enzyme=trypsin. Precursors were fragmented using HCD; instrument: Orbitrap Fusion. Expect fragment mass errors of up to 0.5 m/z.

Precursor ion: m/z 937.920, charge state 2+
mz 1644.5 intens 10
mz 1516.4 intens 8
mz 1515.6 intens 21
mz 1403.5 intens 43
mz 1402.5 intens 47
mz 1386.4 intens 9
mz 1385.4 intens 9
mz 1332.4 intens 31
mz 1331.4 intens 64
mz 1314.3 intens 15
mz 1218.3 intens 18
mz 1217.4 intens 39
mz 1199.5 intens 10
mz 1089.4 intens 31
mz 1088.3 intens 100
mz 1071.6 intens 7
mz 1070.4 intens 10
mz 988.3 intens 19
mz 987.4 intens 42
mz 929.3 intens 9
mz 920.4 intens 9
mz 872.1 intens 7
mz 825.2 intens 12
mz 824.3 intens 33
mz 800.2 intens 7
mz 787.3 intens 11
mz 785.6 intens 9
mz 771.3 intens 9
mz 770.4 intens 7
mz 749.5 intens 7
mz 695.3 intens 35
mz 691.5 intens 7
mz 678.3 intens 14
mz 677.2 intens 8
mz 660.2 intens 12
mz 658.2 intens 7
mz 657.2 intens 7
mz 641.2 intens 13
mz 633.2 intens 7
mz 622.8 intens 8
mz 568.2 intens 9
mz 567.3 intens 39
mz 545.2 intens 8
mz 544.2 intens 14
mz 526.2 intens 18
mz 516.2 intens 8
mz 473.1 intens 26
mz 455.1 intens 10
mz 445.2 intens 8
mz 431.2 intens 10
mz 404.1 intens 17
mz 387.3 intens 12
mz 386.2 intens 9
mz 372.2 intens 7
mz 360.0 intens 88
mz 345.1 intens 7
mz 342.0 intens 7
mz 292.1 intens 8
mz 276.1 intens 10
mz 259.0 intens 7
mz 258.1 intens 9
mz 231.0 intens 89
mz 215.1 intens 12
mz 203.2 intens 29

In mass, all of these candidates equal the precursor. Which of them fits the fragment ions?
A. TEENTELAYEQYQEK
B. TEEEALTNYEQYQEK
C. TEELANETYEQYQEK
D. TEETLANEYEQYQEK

Which one? C, TEELANETYEQYQEK. Matched b and y ion counts: 10 for A, 12 for B, 19 for C and 10 for D.

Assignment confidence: 0.99
Ions assigned: 231.0 = b(2) | 258.1 = y(2)-H2O | 276.1 = y(2) | 342.0 = b(3)-H2O | 360.0 = b(3) | 386.2 = y(3)-H2O | 404.1 = y(3) | 455.1 = b(4)-H2O | 473.1 = b(4) | 516.2 = a(5) | 526.2 = b(5)-H2O | 544.2 = b(5) | 567.3 = y(4) | 568.2 = y(4) isotope | 641.2 = b(6)-NH3 | 657.2 = y(10)-H2O²⁺ | 658.2 = b(6) | 677.2 = y(5)-H2O | 695.3 = y(5) | 770.4 = b(7)-NH3 | 787.3 = b(7) | 824.3 = y(6) | 825.2 = y(6) isotope | 987.4 = y(7) | 988.3 = y(7) isotope | 1070.4 = y(8)-H2O | 1088.3 = y(8) | 1089.4 = y(8) isotope | 1199.5 = y(9)-H2O | 1217.4 = y(9) | 1218.3 = y(9) isotope | 1331.4 = y(10) | 1332.4 = y(10) isotope | 1385.4 = y(11)-NH3 | 1386.4 = y(11)-NH3 isotope | 1402.5 = y(11) | 1403.5 = y(11) isotope | 1515.6 = y(12) | 1516.4 = y(12) isotope | 1644.5 = y(13)